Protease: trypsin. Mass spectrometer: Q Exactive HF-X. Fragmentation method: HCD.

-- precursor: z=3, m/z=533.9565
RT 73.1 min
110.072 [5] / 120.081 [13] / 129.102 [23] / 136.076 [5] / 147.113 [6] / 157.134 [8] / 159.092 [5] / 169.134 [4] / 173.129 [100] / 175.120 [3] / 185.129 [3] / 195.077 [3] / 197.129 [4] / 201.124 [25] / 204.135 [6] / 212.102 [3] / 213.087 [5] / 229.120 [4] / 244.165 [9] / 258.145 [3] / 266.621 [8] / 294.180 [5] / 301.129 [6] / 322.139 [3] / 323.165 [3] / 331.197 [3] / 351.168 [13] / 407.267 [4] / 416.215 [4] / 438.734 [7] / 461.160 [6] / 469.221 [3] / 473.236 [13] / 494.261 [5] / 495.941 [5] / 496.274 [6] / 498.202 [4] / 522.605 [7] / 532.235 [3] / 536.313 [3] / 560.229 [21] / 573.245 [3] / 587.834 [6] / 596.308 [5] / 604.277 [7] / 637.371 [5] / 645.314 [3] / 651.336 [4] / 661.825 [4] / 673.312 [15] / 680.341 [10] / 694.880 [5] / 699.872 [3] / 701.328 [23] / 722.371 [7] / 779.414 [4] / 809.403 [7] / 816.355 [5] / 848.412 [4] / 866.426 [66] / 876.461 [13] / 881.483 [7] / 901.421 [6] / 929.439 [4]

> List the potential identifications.
* NPDVGLKPVWYSPK, 99%

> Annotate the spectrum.
mz,ion
129.102,y1-H2O
876.461,y7
680.341,y5
244.165,y2
438.734,y7++
496.274,y13+++ 13C
587.834,y10++
147.113,y1
159.092,imm W
136.076,imm Y
596.308,b6
494.261,y4
495.941,y13+++
637.371,y11++
694.880,y12++
779.414,y6
212.102,b2
331.197,y3
195.077,b2-NH3
Probably co-isolated: HYC(cam)VILDPMGPDGK [z=3] - y2 204.135, b2 301.129, y4 416.215, b3 461.160, y5 473.236, b4 560.229, y6 604.277, b5 673.312, y7 701.328, y8 816.355, b7 901.421, y9 929.439